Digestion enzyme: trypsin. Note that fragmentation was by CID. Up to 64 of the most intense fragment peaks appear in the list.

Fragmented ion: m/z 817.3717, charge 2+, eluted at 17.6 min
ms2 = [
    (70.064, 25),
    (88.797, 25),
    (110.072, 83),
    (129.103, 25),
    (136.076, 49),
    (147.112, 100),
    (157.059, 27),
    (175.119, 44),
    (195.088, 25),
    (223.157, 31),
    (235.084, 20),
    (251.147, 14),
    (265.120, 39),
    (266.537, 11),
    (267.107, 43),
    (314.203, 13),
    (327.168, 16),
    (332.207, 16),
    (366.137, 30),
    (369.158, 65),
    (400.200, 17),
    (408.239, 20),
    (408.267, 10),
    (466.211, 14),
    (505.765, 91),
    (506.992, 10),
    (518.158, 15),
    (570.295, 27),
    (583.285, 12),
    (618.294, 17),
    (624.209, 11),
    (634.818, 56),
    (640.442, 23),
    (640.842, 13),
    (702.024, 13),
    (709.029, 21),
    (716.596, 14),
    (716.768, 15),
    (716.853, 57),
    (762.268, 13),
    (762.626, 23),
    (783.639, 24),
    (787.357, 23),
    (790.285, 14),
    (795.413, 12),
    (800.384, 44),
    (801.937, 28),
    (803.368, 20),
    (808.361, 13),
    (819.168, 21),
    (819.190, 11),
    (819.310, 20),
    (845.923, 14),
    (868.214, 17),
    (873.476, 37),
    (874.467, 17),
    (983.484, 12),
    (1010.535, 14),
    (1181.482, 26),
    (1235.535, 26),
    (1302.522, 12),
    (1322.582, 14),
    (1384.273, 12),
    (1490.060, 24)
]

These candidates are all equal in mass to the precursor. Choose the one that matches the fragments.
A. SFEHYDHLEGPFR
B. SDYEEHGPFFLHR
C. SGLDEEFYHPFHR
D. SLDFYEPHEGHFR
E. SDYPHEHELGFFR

Choice B (SDYEEHGPFFLHR). Number of matched b and y ions: 1 for A, 9 for B, 2 for C, 1 for D and 3 for E.

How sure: 98%
Peak assignments:
- y1, 175.119
- y7, 873.476
- y8, 1010.535
- y8(2+), 505.765
- y9(2+), 570.295
- y10(2+), 634.818
- b3, 366.137
- b5, 624.209
- b11, 1322.582
- y3-NH3, 408.239
- precursor-H2O(2+), 808.361
- imm(P), 70.064
- imm(H), 110.072
- imm(Y), 136.076